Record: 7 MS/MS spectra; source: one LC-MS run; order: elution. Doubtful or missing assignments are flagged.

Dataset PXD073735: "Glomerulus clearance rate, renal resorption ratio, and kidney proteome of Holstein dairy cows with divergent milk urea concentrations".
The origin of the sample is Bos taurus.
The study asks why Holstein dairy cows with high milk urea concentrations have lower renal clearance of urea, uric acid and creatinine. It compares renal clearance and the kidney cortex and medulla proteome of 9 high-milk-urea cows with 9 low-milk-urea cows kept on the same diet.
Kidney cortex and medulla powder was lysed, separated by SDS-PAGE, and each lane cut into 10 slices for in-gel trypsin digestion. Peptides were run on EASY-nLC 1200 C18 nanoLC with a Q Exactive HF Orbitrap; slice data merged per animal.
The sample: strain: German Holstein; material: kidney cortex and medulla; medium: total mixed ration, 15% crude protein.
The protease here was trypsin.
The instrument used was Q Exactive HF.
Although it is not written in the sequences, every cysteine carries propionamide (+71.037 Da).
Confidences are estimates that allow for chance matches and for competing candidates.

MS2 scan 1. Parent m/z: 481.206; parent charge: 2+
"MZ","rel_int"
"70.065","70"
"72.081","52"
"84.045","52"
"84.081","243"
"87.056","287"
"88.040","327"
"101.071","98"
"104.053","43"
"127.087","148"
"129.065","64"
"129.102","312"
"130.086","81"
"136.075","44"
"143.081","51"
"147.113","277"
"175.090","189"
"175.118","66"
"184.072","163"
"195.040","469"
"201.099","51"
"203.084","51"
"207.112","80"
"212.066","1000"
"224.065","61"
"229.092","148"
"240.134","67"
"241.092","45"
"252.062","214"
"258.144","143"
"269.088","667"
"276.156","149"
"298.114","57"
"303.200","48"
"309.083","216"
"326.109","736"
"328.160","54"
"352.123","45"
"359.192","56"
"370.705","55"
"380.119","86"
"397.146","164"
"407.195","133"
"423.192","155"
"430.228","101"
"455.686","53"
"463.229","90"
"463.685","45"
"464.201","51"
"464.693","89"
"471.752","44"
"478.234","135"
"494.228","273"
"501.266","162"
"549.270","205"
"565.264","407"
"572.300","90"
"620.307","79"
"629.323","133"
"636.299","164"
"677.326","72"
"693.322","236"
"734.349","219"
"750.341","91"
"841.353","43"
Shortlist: {"N(-17.03)NGGAAAM(+15.99)EK": 0.35, "NN(-17.03)GGAAAM(+15.99)EK": 0.35}
Too few site-determining ions to place the modification firmly.
Assigned peaks under the best match:
212.066: b2
326.109: b4
269.088: b3
195.040: b2-NH3
565.264: y5
129.102: y1-H2O
87.056: imm. N
147.113: y1
494.228: y4
84.081: imm. K-NH3
693.322: y7
309.083: b4-NH3
252.062: b3-NH3
397.146: b5
636.299: y6
184.072: a2
501.266: y5-CH4SO
423.192: y3
276.156: y2
229.092: NGG internal
258.144: y2-H2O
629.323: y7-CH4SO
430.228: y4-CH4SO
101.071: GA-CO internal
750.341: y8
572.300: y6-CH4SO
380.119: b5-NH3
130.086: y1-NH3
129.065: GA internal
298.114: a4
359.192: y3-CH4SO
84.045: imm. E-H2O
143.081: AA internal
241.092: a3
104.053: imm. M

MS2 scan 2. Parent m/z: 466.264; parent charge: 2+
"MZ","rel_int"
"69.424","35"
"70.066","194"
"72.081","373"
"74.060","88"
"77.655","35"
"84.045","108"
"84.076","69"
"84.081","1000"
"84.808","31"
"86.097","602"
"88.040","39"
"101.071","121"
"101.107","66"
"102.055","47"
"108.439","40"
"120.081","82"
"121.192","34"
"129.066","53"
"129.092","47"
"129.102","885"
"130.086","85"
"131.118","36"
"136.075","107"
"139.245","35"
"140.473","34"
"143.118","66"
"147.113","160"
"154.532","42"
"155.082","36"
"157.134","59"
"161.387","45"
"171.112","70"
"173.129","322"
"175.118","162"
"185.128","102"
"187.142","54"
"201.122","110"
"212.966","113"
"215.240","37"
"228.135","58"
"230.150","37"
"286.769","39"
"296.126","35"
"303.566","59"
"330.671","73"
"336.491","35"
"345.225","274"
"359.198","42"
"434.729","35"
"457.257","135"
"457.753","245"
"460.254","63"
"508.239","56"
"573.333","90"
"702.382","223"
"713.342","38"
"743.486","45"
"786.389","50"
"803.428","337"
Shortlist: {"KTELDGLR": 0.99}
Mods: none; Bonds covered: 6 of 7; From protein: 3-hydroxyanthranilate 3,4-dioxygenase (HAAO, Q0VCA8); Termini: one end was not made by the enzyme
Assigned peaks:
84.081: imm. K-NH3
86.097: imm. L/I
803.428: y7
345.225: y3
457.753: parent-NH3++
702.382: y6
175.118: y1
457.257: parent-H2O++
84.045: imm. E-H2O
573.333: y5
74.060: imm. T
101.107: a1
460.254: y4
786.389: y7-NH3
102.055: imm. E
359.198: b3
88.040: imm. D
230.150: b2

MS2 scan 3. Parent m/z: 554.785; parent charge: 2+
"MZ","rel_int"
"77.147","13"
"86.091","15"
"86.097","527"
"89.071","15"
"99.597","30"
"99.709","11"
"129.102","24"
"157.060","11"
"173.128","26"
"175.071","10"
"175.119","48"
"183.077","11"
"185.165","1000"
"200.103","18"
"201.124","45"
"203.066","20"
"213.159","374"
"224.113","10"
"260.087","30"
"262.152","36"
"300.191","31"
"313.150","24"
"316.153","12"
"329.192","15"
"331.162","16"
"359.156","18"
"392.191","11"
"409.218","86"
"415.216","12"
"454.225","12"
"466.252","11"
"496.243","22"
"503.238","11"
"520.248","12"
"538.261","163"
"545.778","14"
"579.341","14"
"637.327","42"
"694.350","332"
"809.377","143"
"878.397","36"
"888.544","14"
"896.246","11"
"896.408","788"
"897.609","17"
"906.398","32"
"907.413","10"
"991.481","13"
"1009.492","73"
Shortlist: {"VLSN(+0.98)GVEFSR": 0.99}
Mods: deamidation on N4; Bonds covered: 9 of 9; From protein: Galactose mutarotase (GALM, Q5EA79)
Assigned peaks:
185.165: a2
896.408: y8
86.097: imm. L/I
213.159: b2
694.350: y6
538.261: y4
809.377: y7
409.218: y3
1009.492: y9
175.119: y1
201.124: LS internal
637.327: y5
878.397: y8-H2O
262.152: y2
300.191: b3
260.087: SN(+0.98)G internal
173.128: LS-CO internal
496.243: y9-H2O++
203.066: SN(+0.98) internal
359.156: SN(+0.98)GV internal
545.778: parent-H2O++
991.481: y9-H2O
520.248: y4-H2O
415.216: b4
454.225: b5-H2O
392.191: y3-NH3
175.071: SN(+0.98)-CO internal

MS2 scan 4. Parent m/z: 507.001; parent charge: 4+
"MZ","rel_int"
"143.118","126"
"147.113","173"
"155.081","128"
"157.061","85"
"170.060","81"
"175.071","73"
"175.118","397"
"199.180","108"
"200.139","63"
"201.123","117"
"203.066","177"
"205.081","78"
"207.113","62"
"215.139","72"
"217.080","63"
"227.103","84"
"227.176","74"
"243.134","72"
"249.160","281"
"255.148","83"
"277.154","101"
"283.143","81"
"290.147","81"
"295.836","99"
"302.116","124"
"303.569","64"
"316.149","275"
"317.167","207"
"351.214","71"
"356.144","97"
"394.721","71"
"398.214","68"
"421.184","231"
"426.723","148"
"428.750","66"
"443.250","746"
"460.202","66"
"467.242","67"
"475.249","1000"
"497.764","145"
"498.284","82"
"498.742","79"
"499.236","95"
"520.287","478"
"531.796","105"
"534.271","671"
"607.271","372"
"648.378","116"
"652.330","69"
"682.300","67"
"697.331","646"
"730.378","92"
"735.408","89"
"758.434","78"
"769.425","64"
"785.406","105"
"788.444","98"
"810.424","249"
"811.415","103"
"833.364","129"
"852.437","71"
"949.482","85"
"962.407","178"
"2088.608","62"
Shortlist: {"DTKDFPEELPGM(+15.99)KPFTR picked at isotope +1": 0.99}
Mods: oxidation on M12; Bonds covered: 11 of 16; From protein: Methylmalonyl-CoA mutase, mitochondrial (MMUT, A0A3Q1LHQ2)
Assigned peaks:
475.249: y8++
443.250: y8-CH4SO++
520.287: y4
175.118: y1
607.271: b5
317.167: y8+++
962.407: b8
426.723: y7++
833.364: b7
302.116: PGM(+15.99) internal
648.378: y5
531.796: y9++
788.444: y7-CH4SO
356.144: PEE internal
949.482: y8
394.721: y7-CH4SO++
852.437: y7
398.214: y6++
460.202: b4
217.080: b2

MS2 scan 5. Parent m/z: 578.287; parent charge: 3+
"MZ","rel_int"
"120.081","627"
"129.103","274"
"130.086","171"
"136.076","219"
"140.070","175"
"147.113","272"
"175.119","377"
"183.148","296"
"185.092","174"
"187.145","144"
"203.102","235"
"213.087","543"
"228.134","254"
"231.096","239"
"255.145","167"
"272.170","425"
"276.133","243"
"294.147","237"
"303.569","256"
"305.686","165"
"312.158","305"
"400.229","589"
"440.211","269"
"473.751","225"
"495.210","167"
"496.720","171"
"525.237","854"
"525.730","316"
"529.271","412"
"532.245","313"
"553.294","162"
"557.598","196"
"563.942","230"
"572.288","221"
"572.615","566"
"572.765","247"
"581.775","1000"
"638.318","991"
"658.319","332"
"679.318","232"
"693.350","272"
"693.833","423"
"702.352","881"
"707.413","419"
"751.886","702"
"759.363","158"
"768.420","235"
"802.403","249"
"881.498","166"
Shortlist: no peptide assigned

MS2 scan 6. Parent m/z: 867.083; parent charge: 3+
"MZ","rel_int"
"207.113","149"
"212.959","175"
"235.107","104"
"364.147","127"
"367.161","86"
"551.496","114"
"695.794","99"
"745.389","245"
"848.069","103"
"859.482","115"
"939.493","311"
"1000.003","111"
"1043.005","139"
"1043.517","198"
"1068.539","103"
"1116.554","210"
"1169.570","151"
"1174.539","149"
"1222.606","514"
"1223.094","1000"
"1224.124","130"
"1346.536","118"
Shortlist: {"GPPDFSSDEEREPTPVLGSGAAVAGR picked at isotope +1": 0.40}
Assigned peaks:
1222.606: y24++
745.389: y9
1116.554: y22++
1043.005: y21++
1346.536: b12
367.161: b4

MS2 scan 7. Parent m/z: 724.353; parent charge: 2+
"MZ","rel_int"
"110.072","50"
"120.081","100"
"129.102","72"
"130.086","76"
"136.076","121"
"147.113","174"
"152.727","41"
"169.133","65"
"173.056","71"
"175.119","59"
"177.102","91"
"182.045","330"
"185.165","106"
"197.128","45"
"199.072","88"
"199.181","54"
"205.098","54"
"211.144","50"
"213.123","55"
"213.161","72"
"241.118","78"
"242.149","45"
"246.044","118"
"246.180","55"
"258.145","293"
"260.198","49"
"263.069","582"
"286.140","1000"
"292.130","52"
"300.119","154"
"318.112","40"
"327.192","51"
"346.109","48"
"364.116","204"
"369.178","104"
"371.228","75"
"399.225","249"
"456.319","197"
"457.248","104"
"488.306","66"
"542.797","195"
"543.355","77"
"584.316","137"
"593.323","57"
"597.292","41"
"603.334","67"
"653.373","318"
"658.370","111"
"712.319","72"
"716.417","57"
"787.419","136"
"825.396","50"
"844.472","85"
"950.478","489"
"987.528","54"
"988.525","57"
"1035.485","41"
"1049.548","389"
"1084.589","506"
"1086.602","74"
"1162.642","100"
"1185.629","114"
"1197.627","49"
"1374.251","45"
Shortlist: {"DM(+15.99)TPE(+14.02)QLDDILK": 0.90}
Mods: oxidation on M2 and methylation on E5; Bonds covered: 9 of 11; From protein: Sodium/potassium-transporting ATPase subunit alpha-1 (ATP1A1, Q08DA1)
Assigned peaks:
263.069: b2
1084.589: y9
364.116: b3
542.797: y9++
147.113: y1
300.119: b3-CH4SO
584.316: y10-H2O++
1185.629: y10
369.178: PE(+14.02)Q internal
199.072: b2-CH4SO
844.472: y7
130.086: y1-NH3
129.102: y1-H2O
603.334: y5
488.306: y4
716.417: y6
593.323: y10++
988.525: y8 isotope
987.528: y8
260.198: y2
346.109: b3-H2O